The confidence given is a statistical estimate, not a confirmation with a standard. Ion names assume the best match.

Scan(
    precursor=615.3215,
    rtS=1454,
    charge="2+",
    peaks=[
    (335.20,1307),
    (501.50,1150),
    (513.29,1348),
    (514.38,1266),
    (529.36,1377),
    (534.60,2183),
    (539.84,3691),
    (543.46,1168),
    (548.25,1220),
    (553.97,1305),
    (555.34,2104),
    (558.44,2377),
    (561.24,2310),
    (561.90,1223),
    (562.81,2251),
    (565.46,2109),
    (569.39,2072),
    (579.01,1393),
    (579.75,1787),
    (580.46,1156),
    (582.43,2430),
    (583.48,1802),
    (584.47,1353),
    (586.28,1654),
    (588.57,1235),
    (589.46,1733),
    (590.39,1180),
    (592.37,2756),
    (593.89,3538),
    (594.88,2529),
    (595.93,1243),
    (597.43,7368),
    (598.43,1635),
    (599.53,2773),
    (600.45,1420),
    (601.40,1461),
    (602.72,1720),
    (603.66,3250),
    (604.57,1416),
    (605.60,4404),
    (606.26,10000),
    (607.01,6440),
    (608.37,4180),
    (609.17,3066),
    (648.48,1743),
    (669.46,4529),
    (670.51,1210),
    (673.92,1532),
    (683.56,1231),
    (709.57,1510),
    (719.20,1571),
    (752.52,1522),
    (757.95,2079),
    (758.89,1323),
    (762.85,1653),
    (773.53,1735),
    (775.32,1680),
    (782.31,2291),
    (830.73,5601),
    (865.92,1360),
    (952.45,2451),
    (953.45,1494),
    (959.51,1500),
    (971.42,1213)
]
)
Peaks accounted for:
582.43	y4+
669.46	y5+
782.31	y6+
952.45	y8+
558.44	y9++
561.24	b5+
335.20	b3+ or y5++
606.26	precursor-H2O++
670.51	y5+ isotope
953.45	y8+ isotope
Candidate: NYGLLSC[Carbamidomethyl]FKK [98%]
Modifications: carbamidomethylation on C7
Precursor mass error: +0.8 ppm
Explained intensity: 21%
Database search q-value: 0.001
Precursor neutral mass: 1228.628 Da

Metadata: Sample from Equus caballus. The enzyme used for digestion was trypsin. Data acquired on Orbitrap Fusion. Fragment m/z values are accurate only to about 0.5.